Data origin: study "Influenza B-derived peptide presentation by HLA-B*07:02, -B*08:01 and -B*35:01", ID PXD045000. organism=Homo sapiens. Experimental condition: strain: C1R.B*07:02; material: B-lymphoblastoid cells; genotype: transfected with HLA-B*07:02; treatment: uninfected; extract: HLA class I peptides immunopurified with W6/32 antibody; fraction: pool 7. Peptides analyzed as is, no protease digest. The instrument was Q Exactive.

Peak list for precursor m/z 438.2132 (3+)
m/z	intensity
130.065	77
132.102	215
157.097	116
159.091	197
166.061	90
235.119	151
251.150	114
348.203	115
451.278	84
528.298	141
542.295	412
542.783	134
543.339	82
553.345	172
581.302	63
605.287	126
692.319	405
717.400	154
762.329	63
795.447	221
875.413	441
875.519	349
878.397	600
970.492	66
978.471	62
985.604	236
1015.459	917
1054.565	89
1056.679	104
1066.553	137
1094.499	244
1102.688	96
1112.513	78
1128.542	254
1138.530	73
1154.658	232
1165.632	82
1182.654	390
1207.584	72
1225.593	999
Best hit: SPIHWSDRDSL, near certain, 99%
Modifications: none
Matched intensity: 51%
Bonds covered: 8 of 10
Protein match: Immunoglobulin-like domain-containing receptor 1 (ILDR1, Q86SU0)
Protein positions: 411-421
Protein's organism: Homo sapiens
Observed mass: 1311.618 Da
Residues whose order the peaks leave open: D7-D9
Marked peaks: [(132.102, "y1"), (605.287, "y5"), (692.319, "y6"), (878.397, "y7"), (1015.459, "y8"), (1128.542, "y9"), (1225.593, "y10"), (1094.499, "b9"), (1207.584, "y10-H2O"), (157.097, "a2"), (251.150, "internal-IH"), (348.203, "internal-PIH"), (159.091, "imm(W)")]